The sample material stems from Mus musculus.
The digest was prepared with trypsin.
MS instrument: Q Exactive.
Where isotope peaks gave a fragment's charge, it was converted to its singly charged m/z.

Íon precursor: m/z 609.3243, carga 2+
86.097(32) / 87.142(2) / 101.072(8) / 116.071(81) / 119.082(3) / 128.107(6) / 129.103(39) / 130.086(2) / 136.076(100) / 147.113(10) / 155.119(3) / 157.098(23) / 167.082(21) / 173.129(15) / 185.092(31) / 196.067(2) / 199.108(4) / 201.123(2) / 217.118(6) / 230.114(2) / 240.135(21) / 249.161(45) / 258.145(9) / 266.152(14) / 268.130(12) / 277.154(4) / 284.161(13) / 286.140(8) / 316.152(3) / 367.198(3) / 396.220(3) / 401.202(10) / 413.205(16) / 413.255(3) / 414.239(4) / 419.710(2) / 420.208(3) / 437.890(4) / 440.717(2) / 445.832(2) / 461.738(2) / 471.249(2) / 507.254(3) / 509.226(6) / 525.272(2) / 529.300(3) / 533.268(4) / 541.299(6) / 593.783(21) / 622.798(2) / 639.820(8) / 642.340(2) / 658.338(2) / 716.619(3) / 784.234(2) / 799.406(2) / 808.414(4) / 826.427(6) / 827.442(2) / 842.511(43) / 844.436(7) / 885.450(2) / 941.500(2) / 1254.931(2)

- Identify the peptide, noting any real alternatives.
    LYPSVEKPSTP (confident, 99%)

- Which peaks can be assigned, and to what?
  * 86.097 = imm(L/I)
* 116.071 = y1
* 136.076 = imm(Y)
* 157.098 = internal-PS-CO
* 167.082 = internal-PS-H2O
* 185.092 = internal-PS
* 199.108 = y2-H2O
* 217.118 = y2
* 240.135 = internal-EK-H2O
* 249.161 = a2
* 258.145 = internal-EK
* 277.154 = b2
* 284.161 = internal-PSV
* 286.140 = y3-H2O
* 316.152 = internal-SVE
* 401.202 = y4
* 413.205 = internal-PSVE
* 471.249 = y9^2
* 529.300 = y5
* 541.299 = internal-PSVEK
* 658.338 = y6
* 826.427 = y8-H2O
* 844.436 = y8
* 941.500 = y9

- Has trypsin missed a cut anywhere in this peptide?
  None were missed.